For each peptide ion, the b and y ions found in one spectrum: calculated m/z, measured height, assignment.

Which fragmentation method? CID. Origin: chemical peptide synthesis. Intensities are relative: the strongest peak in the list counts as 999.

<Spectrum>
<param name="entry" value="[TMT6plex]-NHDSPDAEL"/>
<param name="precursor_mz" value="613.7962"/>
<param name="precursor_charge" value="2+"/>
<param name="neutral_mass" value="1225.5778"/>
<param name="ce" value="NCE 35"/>
<peakList>
<ion mz="966.45" intensity="70" ion="b7+"/>
<ion mz="895.41" intensity="50" ion="b6+"/>
<ion mz="883.38" intensity="10" ion="y8+"/>
<ion mz="683.33" intensity="250" ion="b4+"/>
<ion mz="631.29" intensity="60" ion="y6+"/>
<ion mz="596.30" intensity="300" ion="b3+"/>
<ion mz="548.25" intensity="999" ion="b8++"/>
<ion mz="544.26" intensity="150" ion="y5+"/>
<ion mz="483.73" intensity="400" ion="b7++"/>
<ion mz="481.27" intensity="40" ion="b2+"/>
<ion mz="448.21" intensity="200" ion="b6++"/>
<ion mz="390.70" intensity="10" ion="b5++"/>
<ion mz="344.21" intensity="20" ion="b1+"/>
<ion mz="342.17" intensity="40" ion="b4++"/>
</peakList>
</Spectrum>

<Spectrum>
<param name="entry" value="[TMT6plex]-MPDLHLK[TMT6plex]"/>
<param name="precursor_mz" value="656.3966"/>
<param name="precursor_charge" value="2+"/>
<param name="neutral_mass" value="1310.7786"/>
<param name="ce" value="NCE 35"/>
<peakList>
<ion mz="951.58" intensity="999" ion="y6+"/>
<ion mz="936.52" intensity="180" ion="b6+"/>
<ion mz="854.53" intensity="40" ion="y5+"/>
<ion mz="823.43" intensity="230" ion="b5+"/>
<ion mz="739.50" intensity="889" ion="y4+"/>
<ion mz="686.37" intensity="130" ion="b4+"/>
<ion mz="626.42" intensity="230" ion="y3+"/>
<ion mz="573.29" intensity="939" ion="b3+"/>
<ion mz="489.36" intensity="380" ion="y2+"/>
<ion mz="476.29" intensity="200" ion="y6++"/>
<ion mz="458.26" intensity="30" ion="b2+"/>
<ion mz="427.77" intensity="20" ion="y5++"/>
<ion mz="412.22" intensity="20" ion="b5++"/>
<ion mz="376.28" intensity="470" ion="y1+"/>
<ion mz="370.26" intensity="40" ion="y4++"/>
<ion mz="361.21" intensity="480" ion="b1+"/>
</peakList>
</Spectrum>

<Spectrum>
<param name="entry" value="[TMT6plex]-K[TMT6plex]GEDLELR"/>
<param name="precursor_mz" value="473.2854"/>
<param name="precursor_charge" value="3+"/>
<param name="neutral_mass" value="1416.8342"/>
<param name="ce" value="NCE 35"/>
<peakList>
<ion mz="831.42" intensity="20" ion="y7+"/>
<ion mz="645.36" intensity="50" ion="y5+"/>
<ion mz="622.37" intensity="190" ion="b7++"/>
<ion mz="565.83" intensity="999" ion="b6++"/>
<ion mz="530.33" intensity="220" ion="y4+"/>
<ion mz="501.31" intensity="100" ion="b5++"/>
<ion mz="444.76" intensity="539" ion="b4++"/>
<ion mz="387.70" intensity="80" ion="y6++"/>
<ion mz="294.22" intensity="20" ion="b1++"/>
<ion mz="288.20" intensity="260" ion="y2+"/>
<ion mz="175.12" intensity="70" ion="y1+"/>
</peakList>
</Spectrum>

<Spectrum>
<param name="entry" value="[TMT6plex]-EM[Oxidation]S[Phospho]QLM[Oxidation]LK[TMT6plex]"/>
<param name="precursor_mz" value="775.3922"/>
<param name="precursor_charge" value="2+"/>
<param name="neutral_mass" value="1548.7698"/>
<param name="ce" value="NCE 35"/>
<peakList>
<ion mz="1191.57" intensity="140" ion="y7+"/>
<ion mz="1174.51" intensity="390" ion="b7+"/>
<ion mz="1061.42" intensity="240" ion="b6+"/>
<ion mz="1044.54" intensity="120" ion="y6+"/>
<ion mz="914.39" intensity="360" ion="b5+"/>
<ion mz="877.54" intensity="659" ion="y5+"/>
<ion mz="801.31" intensity="40" ion="b4+"/>
<ion mz="749.48" intensity="470" ion="y4+"/>
<ion mz="673.25" intensity="140" ion="b3+"/>
<ion mz="636.40" intensity="450" ion="y3+"/>
<ion mz="596.29" intensity="10" ion="y7++"/>
<ion mz="506.25" intensity="230" ion="b2+"/>
<ion mz="489.36" intensity="609" ion="y2+"/>
<ion mz="376.28" intensity="999" ion="y1+"/>
<ion mz="375.24" intensity="40" ion="y4++"/>
<ion mz="359.21" intensity="400" ion="b1+"/>
</peakList>
</Spectrum>

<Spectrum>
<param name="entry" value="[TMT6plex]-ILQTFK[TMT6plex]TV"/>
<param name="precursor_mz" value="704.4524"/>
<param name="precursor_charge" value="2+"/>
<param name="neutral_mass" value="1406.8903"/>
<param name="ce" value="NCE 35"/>
<peakList>
<ion mz="1189.77" intensity="10" ion="b6+"/>
<ion mz="1065.65" intensity="909" ion="y7+"/>
<ion mz="952.57" intensity="460" ion="y6+"/>
<ion mz="832.51" intensity="120" ion="b5+"/>
<ion mz="824.51" intensity="460" ion="y5+"/>
<ion mz="723.46" intensity="260" ion="y4+"/>
<ion mz="685.44" intensity="230" ion="b4+"/>
<ion mz="645.91" intensity="509" ion="b7++"/>
<ion mz="595.39" intensity="999" ion="b6++"/>
<ion mz="584.40" intensity="380" ion="b3+"/>
<ion mz="576.39" intensity="210" ion="y3+"/>
<ion mz="533.33" intensity="20" ion="y7++"/>
<ion mz="476.79" intensity="10" ion="y6++"/>
<ion mz="456.34" intensity="390" ion="b2+"/>
<ion mz="343.25" intensity="480" ion="b1+"/>
</peakList>
</Spectrum>

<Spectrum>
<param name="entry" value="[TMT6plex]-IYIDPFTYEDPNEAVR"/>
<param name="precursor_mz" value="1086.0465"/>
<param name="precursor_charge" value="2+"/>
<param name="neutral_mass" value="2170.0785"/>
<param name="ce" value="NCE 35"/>
<peakList>
<ion mz="1996.97" intensity="20" ion="b15+"/>
<ion mz="1828.84" intensity="60" ion="y15+"/>
<ion mz="1826.87" intensity="40" ion="b13+"/>
<ion mz="1697.83" intensity="10" ion="b12+"/>
<ion mz="1665.78" intensity="30" ion="y14+"/>
<ion mz="1552.69" intensity="80" ion="y13+"/>
<ion mz="1486.73" intensity="529" ion="b10+"/>
<ion mz="1437.66" intensity="789" ion="y12+"/>
<ion mz="1371.70" intensity="70" ion="b9+"/>
<ion mz="1340.61" intensity="20" ion="y11+"/>
<ion mz="1242.66" intensity="30" ion="b8+"/>
<ion mz="1193.54" intensity="50" ion="y10+"/>
<ion mz="1092.50" intensity="20" ion="y9+"/>
<ion mz="978.55" intensity="110" ion="b6+"/>
<ion mz="929.43" intensity="70" ion="y8+"/>
<ion mz="914.92" intensity="60" ion="y15++"/>
<ion mz="833.39" intensity="30" ion="y14++"/>
<ion mz="831.48" intensity="20" ion="b5+"/>
<ion mz="800.39" intensity="60" ion="y7+"/>
<ion mz="734.43" intensity="909" ion="b4+"/>
<ion mz="719.34" intensity="10" ion="y12++"/>
<ion mz="685.36" intensity="999" ion="y6+"/>
<ion mz="670.81" intensity="10" ion="y11++"/>
<ion mz="619.40" intensity="110" ion="b3+"/>
<ion mz="588.31" intensity="10" ion="y5+"/>
<ion mz="546.75" intensity="20" ion="y9++"/>
<ion mz="506.32" intensity="120" ion="b2+"/>
<ion mz="474.27" intensity="20" ion="y4+"/>
<ion mz="345.22" intensity="50" ion="y3+"/>
<ion mz="343.25" intensity="70" ion="b1+"/>
</peakList>
</Spectrum>

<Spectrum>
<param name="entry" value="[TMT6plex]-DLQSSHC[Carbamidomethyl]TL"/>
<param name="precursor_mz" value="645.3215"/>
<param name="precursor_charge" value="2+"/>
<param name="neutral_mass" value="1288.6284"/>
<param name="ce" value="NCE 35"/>
<peakList>
<ion mz="945.45" intensity="50" ion="y8+"/>
<ion mz="897.46" intensity="350" ion="b6+"/>
<ion mz="760.40" intensity="320" ion="b5+"/>
<ion mz="704.30" intensity="40" ion="y6+"/>
<ion mz="673.37" intensity="110" ion="b4+"/>
<ion mz="617.27" intensity="70" ion="y5+"/>
<ion mz="586.34" intensity="170" ion="b3+"/>
<ion mz="579.77" intensity="999" ion="b8++"/>
<ion mz="530.24" intensity="150" ion="y4+"/>
<ion mz="529.25" intensity="829" ion="b7++"/>
<ion mz="458.28" intensity="360" ion="b2+"/>
<ion mz="449.24" intensity="390" ion="b6++"/>
<ion mz="393.18" intensity="90" ion="y3+"/>
<ion mz="345.20" intensity="100" ion="b1+"/>
</peakList>
</Spectrum>

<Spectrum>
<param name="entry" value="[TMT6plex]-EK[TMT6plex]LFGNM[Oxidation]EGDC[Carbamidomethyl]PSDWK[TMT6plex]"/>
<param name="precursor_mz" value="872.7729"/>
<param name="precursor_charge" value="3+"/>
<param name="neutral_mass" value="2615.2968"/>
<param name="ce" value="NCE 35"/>
<peakList>
<ion mz="1322.59" intensity="37" ion="y9+"/>
<ion mz="1193.55" intensity="185" ion="y8+"/>
<ion mz="1147.69" intensity="37" ion="b6+"/>
<ion mz="1136.52" intensity="37" ion="y7+"/>
<ion mz="1129.55" intensity="74" ion="y15++"/>
<ion mz="1121.02" intensity="37" ion="b15++"/>
<ion mz="1027.98" intensity="407" ion="b14++"/>
<ion mz="1021.50" intensity="518" ion="y6+"/>
<ion mz="976.62" intensity="111" ion="b4+"/>
<ion mz="970.47" intensity="37" ion="b13++"/>
<ion mz="861.47" intensity="444" ion="y5+"/>
<ion mz="829.55" intensity="111" ion="b3+"/>
<ion mz="820.85" intensity="74" ion="y12++"/>
<ion mz="798.41" intensity="999" ion="b10++"/>
<ion mz="792.34" intensity="37" ion="y11++"/>
<ion mz="764.41" intensity="111" ion="y4+"/>
<ion mz="740.90" intensity="111" ion="b9++"/>
<ion mz="712.39" intensity="259" ion="b8++"/>
<ion mz="677.38" intensity="74" ion="y3+"/>
<ion mz="647.87" intensity="74" ion="b7++"/>
<ion mz="574.35" intensity="148" ion="b6++"/>
<ion mz="562.36" intensity="703" ion="y2+"/>
<ion mz="488.82" intensity="74" ion="b4++"/>
<ion mz="431.24" intensity="74" ion="y5++"/>
<ion mz="376.28" intensity="185" ion="y1+"/>
<ion mz="359.21" intensity="74" ion="b1+"/>
</peakList>
</Spectrum>

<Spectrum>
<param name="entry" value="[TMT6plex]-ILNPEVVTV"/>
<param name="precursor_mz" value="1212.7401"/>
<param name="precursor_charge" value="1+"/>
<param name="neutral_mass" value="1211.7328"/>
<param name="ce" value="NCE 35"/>
<peakList>
<ion mz="1095.66" intensity="330" ion="b8+"/>
<ion mz="994.61" intensity="999" ion="b7+"/>
<ion mz="895.55" intensity="719" ion="b6+"/>
<ion mz="796.48" intensity="330" ion="b5+"/>
<ion mz="667.43" intensity="20" ion="b4+"/>
<ion mz="643.37" intensity="30" ion="y6+"/>
<ion mz="570.38" intensity="350" ion="b3+"/>
<ion mz="456.34" intensity="80" ion="b2+"/>
<ion mz="343.25" intensity="20" ion="b1+"/>
</peakList>
</Spectrum>

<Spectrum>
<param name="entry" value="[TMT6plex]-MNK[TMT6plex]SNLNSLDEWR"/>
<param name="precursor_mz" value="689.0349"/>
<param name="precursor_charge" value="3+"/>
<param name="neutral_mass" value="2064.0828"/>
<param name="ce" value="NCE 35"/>
<peakList>
<ion mz="1146.67" intensity="10" ion="b6+"/>
<ion mz="1033.59" intensity="10" ion="b5+"/>
<ion mz="1032.51" intensity="20" ion="y8+"/>
<ion mz="945.99" intensity="120" ion="b12++"/>
<ion mz="919.54" intensity="70" ion="b4+"/>
<ion mz="852.95" intensity="999" ion="b11++"/>
<ion mz="805.38" intensity="30" ion="y6+"/>
<ion mz="795.93" intensity="30" ion="y11++"/>
<ion mz="788.43" intensity="819" ion="b10++"/>
<ion mz="730.92" intensity="60" ion="b9++"/>
<ion mz="718.35" intensity="40" ion="y5+"/>
<ion mz="674.38" intensity="150" ion="b8++"/>
<ion mz="630.86" intensity="100" ion="b7++"/>
<ion mz="617.30" intensity="10" ion="y10++"/>
<ion mz="605.27" intensity="20" ion="y4+"/>
<ion mz="573.78" intensity="100" ion="y9++"/>
<ion mz="517.30" intensity="70" ion="b5++"/>
<ion mz="490.24" intensity="230" ion="y3+"/>
<ion mz="475.25" intensity="20" ion="b2+"/>
<ion mz="460.28" intensity="20" ion="b4++"/>
<ion mz="416.76" intensity="30" ion="b3++"/>
<ion mz="403.20" intensity="20" ion="y6++"/>
<ion mz="361.21" intensity="400" ion="b1+"/>
<ion mz="359.68" intensity="20" ion="y5++"/>
</peakList>
</Spectrum>

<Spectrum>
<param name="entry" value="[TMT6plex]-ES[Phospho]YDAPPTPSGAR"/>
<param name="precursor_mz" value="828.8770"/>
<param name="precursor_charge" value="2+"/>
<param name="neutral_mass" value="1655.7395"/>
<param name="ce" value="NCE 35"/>
<peakList>
<ion mz="1482.64" intensity="20" ion="b12+"/>
<ion mz="1298.54" intensity="30" ion="y12+"/>
<ion mz="1170.49" intensity="10" ion="b8+"/>
<ion mz="1131.54" intensity="220" ion="y11+"/>
<ion mz="972.39" intensity="10" ion="b6+"/>
<ion mz="968.48" intensity="80" ion="y10+"/>
<ion mz="875.34" intensity="549" ion="b5+"/>
<ion mz="853.45" intensity="999" ion="y9+"/>
<ion mz="804.30" intensity="539" ion="b4+"/>
<ion mz="782.42" intensity="949" ion="y8+"/>
<ion mz="689.27" intensity="10" ion="b3+"/>
<ion mz="685.36" intensity="70" ion="y7+"/>
<ion mz="588.31" intensity="10" ion="y6+"/>
<ion mz="526.21" intensity="50" ion="b2+"/>
<ion mz="487.26" intensity="160" ion="y5+"/>
<ion mz="427.23" intensity="10" ion="y9++"/>
<ion mz="359.21" intensity="70" ion="b1+"/>
</peakList>
</Spectrum>